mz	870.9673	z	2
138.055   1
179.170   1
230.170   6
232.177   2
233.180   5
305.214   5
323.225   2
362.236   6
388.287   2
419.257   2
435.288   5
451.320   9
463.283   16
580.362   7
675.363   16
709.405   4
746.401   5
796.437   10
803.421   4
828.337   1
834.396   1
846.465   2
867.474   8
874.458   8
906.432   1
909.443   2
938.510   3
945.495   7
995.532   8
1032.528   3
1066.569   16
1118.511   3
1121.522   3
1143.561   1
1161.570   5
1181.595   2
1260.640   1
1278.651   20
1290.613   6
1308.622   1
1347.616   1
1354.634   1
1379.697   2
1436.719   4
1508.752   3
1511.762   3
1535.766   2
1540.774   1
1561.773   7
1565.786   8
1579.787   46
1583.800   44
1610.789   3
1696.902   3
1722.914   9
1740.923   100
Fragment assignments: y1+ (451.320); y2+ (580.362); y3+ (709.405); y4+ (796.437); y5+ (867.474); y6+ (938.510); y7+ (995.532); y8+ (1066.569); y9+ (1181.595); y10+ (1278.651); y11+ (1379.697); b1+ (362.236); b2+ (463.283); b4+ (675.363); b5+ (746.401); b6+ (803.421); b7+ (874.458); b8+ (945.495); b9+ (1032.528); b10+ (1161.570); b11+ (1290.613); y10-H2O+ (1260.640); b10-H2O+ (1143.561); a2+ (435.288); a7+ (846.465); p+ (1740.923); intact tag (305.214)
Possible identities: {"[TMTpro]-GTPDAGAASEEK[TMTpro]": "99%"}
Formula: C61[13C]14H123N15[15N]4O27
Calculated mass: 1739.9187 Da
Matched intensity: 62%
Backbone bonds with an ion: 11 of 11
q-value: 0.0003
Neutral mass: 1739.920 Da
Residues the ladder does not order: none

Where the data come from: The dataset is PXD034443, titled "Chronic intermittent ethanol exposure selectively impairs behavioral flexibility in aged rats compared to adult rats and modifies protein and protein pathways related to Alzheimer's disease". Taxon: Rattus norvegicus. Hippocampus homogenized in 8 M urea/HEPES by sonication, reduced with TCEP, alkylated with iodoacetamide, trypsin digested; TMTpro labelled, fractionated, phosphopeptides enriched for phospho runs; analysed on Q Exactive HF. The sample: material: hippocampus; time: aged (70 weeks old at start); tmt mix: ethanol gavage and water gavage rats; fraction: 13. Cleaved with trypsin. The measurements were made on Q Exactive HF.